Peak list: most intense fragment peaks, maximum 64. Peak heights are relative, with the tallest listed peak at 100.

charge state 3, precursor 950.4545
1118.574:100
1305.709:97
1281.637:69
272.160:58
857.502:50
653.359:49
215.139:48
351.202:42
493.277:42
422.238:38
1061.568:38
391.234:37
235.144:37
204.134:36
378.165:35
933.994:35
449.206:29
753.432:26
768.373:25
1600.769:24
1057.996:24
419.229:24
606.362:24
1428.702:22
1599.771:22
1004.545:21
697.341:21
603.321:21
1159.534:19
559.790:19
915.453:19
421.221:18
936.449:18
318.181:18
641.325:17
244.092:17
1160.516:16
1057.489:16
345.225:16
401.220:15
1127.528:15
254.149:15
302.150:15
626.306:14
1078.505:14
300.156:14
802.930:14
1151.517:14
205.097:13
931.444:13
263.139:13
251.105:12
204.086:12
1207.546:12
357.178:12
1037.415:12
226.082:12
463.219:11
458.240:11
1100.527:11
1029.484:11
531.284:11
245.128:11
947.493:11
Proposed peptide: TLGFLGM[+15.9949]GGQGSQGNFYGGGGHFLAAFGK (99%)
Chemical formula: C129H185N35O37S; Theoretical neutral mass: 2848.3391 Da; Error: +0.9 ppm; Intensity explained: 56%; Backbone bonds with an ion: 19 of 28; Taxon: Drosophila melanogaster; Residues the ladder does not order: T1-L2, G6-M7, G8-Q10, G11-Q13, G14-N15, G21-H22, G28-K29
Marked peaks:
| m/z | ion |
|---|---|
| 204.134 | y2 |
| 351.202 | y3 |
| 422.238 | y4 |
| 493.277 | y5 |
| 606.362 | y6 |
| 753.432 | y7 |
| 947.493 | y9 |
| 1004.545 | y10 |
| 1061.568 | y11 |
| 531.284 | y11^2+ |
| 1118.574 | y12 |
| 559.790 | y12^2+ |
| 1281.637 | y13 |
| 641.325 | y13^2+ |
| 1428.702 | y14 |
| 1599.771 | y16 |
| 936.449 | y19^2+ |
| 1057.489 | y22^2+ |
| 1159.534 | y24^2+ |
| 215.139 | b2 |
| 272.160 | b3 |
| 419.229 | b4 |
| 1127.528 | y24-64^2+ |
| 1207.546 | y25-17^2+ |
| 254.149 | b3-18 |
| 401.220 | b4-18 |
| 391.234 | a4 |
| 205.097 | internal-GF |
| 318.181 | internal-LGF |
| 1057.996 | y22^2+ 13C |
| 1600.769 | y16 13C |

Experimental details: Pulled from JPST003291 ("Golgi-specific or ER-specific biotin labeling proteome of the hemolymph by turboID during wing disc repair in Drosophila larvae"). In terms of species, the sample is from Drosophila melanogaster. The sample: material: larval hemolymph; genotype: fat body Mgat2-V5-TurboID (Golgi-targeted); treatment: wing disc ablation. Enzyme: trypsin. Instrument and fragmentation method: Q Exactive, HCD.